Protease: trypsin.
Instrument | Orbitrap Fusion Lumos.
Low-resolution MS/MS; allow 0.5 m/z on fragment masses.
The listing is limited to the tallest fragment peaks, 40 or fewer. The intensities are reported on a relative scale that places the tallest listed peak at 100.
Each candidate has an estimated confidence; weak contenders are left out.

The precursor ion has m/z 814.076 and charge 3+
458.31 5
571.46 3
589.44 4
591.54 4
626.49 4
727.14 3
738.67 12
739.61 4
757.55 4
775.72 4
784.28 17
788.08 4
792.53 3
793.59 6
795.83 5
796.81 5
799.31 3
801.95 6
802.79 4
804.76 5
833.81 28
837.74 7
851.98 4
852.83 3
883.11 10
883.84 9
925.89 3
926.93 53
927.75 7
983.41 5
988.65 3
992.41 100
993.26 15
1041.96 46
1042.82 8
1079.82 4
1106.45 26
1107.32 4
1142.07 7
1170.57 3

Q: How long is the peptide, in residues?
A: Residue count: 22.

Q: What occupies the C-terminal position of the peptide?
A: Arginine [R].

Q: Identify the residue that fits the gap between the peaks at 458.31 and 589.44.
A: The peaks are 131.13 apart, matching methionine (M) with residue mass 131.04.

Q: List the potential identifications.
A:
- TGAEVMSVVNEDENKVFGIVFR (confident)

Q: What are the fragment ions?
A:
  458.31 b5
  571.46 b6-H2O
  589.44 b6
  591.54 y5
  727.14 y12^2+
  738.67 y6 or b14^2+
  757.55 b8-H2O
  784.28 y13^2+
  833.81 y14^2+
  837.74 y7
  851.98 b16^2+
  883.11 y15^2+
  925.89 b17^2+
  926.93 y16^2+
  988.65 b10
  992.41 y17^2+
  1041.96 y18^2+
  1079.82 y9
  1106.45 y19^2+

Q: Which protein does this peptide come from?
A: Peptidase M16C associated domain-containing protein (SELMODRAFT_419272, D8S8E0), residues 106 to 127.

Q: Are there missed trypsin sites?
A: 1 left uncut: after K15.

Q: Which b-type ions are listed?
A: b5, b6, b10, b16 and b17.